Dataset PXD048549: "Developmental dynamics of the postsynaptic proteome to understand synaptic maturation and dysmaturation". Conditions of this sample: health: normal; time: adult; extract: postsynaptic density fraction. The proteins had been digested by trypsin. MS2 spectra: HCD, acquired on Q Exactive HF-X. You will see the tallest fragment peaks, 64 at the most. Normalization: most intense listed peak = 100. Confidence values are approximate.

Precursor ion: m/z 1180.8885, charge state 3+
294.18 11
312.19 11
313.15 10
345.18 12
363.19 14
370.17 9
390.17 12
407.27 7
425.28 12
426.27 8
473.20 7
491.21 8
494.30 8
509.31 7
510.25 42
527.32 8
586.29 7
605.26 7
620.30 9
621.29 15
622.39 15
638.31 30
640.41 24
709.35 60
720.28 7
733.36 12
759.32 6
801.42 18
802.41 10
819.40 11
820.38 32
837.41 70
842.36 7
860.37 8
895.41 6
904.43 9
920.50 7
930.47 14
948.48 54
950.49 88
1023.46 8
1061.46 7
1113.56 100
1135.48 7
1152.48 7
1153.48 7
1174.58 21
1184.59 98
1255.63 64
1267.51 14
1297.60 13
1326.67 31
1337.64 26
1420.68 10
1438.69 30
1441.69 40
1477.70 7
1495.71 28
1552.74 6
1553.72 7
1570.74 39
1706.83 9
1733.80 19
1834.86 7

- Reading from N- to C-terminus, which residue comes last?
  Residue: lysine (K).

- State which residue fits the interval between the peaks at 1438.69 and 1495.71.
  Delta = 57.02; match: glycine (G) (residue mass 57.02).

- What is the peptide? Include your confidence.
  KSPLTIC(+58.01)FPEYTGPNTYEDAAAYIQAQFESK
Probability correct: 99%

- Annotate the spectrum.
  312.19 = b6-NH3++, 313.15 = int PNT, 345.18 = y3-H2O, 363.19 = y3, 370.17 = int TGPN, 390.17 = int PEY, 425.28 = int PLTI, 426.27 = b4, 491.21 = int PEYT, 509.31 = b5-H2O, 510.25 = y4, 527.32 = b5, 586.29 = int PLTIC(+58.01), 620.30 = y5-H2O, 621.29 = y5-NH3, 622.39 = b6-H2O, 638.31 = y5, 640.41 = b6, 709.35 = y6, 733.36 = int PLTIC(+58.01)F, 801.42 = b7, 819.40 = y7-H2O, 820.38 = y7-NH3, 837.41 = y7, 904.43 = b16++, 930.47 = b8-H2O, 948.48 = b8, 950.49 = y8, 1113.56 = y9, 1174.58 = b10, 1184.59 = y10, 1255.63 = y11, 1326.67 = y12, 1337.64 = b11, 1420.68 = b12-H2O, 1438.69 = b12, 1441.69 = y13, 1477.70 = b13-H2O, 1495.71 = b13, 1552.74 = y14-H2O, 1570.74 = y14, 1733.80 = y15, 1834.86 = y16

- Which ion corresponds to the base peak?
  m/z 1113.56 is identified as y9, representing the last 9 residues (YIQAQFESK), charge 1+.

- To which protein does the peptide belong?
  Guanine nucleotide-binding protein G(o) subunit alpha (GNAO1, A0A2R8P4V7, Callithrix jacchus), residues 281 to 311.

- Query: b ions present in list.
  b4, b5, b6, b7, b8, b10, b11, b12, b13 and b16.